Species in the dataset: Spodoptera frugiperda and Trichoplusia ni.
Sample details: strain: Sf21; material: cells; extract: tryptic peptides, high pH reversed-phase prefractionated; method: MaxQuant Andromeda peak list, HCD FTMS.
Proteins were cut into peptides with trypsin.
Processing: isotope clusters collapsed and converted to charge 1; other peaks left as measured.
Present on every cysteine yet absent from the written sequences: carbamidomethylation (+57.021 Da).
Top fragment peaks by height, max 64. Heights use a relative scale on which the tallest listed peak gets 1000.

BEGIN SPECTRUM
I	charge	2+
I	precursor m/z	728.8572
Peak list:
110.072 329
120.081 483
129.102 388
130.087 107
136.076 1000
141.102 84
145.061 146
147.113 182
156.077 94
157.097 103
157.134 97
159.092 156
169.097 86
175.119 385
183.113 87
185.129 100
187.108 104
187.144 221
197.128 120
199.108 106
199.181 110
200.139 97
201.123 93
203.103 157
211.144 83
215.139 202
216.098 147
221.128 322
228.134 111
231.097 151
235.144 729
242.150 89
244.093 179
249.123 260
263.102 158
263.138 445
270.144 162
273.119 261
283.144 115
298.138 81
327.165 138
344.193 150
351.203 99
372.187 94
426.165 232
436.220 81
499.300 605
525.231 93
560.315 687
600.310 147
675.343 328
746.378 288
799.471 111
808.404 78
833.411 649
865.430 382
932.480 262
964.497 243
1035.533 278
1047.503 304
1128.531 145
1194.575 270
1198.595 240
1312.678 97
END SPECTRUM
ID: VYFDVSADGSALGR [near certain]
Modifications: none; Molecular formula: C64H97N17O22; Calculated mass: 1455.6994 Da; Explained intensity: 51%; Bonds covered: 8 of 13; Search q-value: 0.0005; Protein match: Peptidyl-prolyl cis-trans isomerase (LOC118268330, A0A2H1V328)
Fragment matches:
120.081	imm. F
136.076	imm. Y
145.061	int GS
157.134	int AL-CO
169.097	int VS-H2O
175.119	y1+
185.129	int AL
187.108	int VS
216.098	int GSA
235.144	a2+
242.150	int ALG
244.093	int ADG
263.102	int FD
263.138	b2+
426.165	int YFD
525.231	b4+
560.315	y6+
675.343	y7+
746.378	y8+
833.411	y9+
932.480	y10+
1047.503	y11+
1194.575	y12+